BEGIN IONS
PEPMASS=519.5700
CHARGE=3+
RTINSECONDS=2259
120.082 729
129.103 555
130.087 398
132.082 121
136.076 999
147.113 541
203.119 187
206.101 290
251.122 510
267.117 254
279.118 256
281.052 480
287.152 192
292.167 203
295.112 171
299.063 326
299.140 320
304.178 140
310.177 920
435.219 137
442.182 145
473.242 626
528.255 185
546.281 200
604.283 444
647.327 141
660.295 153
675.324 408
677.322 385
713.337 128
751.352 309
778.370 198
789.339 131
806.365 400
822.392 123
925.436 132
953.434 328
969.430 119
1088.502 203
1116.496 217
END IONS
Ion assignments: y1 147.113, y2 310.177, y3 473.242, y4 604.283, y5 751.352, y10(2+) 713.337, b2 279.118, b3 435.219, b5 677.322, b6 806.365, b7 953.434, y1-18 129.103, y1-17 130.087, y2-18 292.167, b5-17 660.295, b6-17 789.339, a2 251.122, a6 778.370, a7 925.436, int MY-28 267.117, int MY 295.112, int FR 304.178, int FMY 442.182, int RQNE 528.255, int FRQN 546.281, Imm-F 120.082, Imm-Y 136.076
Top candidate: MFRQNEFMYYK, probable, 90%
Modifications: none | Formula: C72H101N17O18S2 | Monoisotopic mass: 1555.6952 Da | Mass error: -4.5 ppm | Matched intensity: 75% | Bond coverage: 9 of 10 | Protein: Histone-lysine N-methyltransferase SMYD1 (SMYD1, Q8NB12) | Location: 450-460 | Measured neutral mass: 1555.688 Da

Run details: Source organism: Homo sapiens. Digestion: trypsin. Fragmentation technique: HCD.